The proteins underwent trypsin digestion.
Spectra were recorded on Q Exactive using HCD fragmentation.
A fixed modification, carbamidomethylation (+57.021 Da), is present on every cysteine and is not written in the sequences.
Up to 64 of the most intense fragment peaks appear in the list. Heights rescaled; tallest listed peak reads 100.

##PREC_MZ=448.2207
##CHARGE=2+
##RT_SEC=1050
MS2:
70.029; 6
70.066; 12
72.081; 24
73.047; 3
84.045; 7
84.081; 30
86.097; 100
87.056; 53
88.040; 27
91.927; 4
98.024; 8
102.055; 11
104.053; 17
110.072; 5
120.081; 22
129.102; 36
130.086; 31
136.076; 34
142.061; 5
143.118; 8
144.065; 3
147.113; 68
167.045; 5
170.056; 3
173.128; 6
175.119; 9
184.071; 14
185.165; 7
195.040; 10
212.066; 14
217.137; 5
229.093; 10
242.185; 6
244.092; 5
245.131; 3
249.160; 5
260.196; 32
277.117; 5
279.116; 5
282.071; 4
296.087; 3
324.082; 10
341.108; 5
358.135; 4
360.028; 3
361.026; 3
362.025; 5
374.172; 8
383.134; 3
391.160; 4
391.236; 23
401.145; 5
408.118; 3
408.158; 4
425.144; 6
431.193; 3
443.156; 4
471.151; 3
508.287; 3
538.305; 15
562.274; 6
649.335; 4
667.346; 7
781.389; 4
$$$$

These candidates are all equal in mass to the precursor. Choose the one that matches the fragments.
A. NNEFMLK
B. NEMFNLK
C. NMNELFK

NNEFMLK, choice A.

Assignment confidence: firm, 99%
Fragment assignments: 84.045 E-H2O immonium, 84.081 K-NH3 immonium, 86.097 L/I immonium, 87.056 a_1+, 102.055 E immonium, 104.053 M immonium, 120.081 F immonium, 129.102 y_1-H2O+, 130.086 y_1-NH3+, 147.113 y_1+, 212.066 b_2-NH3+, 217.137 ML-CO internal, 229.093 b_2+, 242.185 y_2-H2O+, 244.092 NE internal, 245.131 ML internal, 260.196 y_2+, 277.117 EF internal, 279.116 FM internal, 341.108 b_3-NH3+, 358.135 b_3+, 391.160 NEF internal, 391.236 y_3+, 408.158 EFM internal, 538.305 y_4+, 649.335 y_5-H2O+, 667.346 y_5+, 781.389 y_6+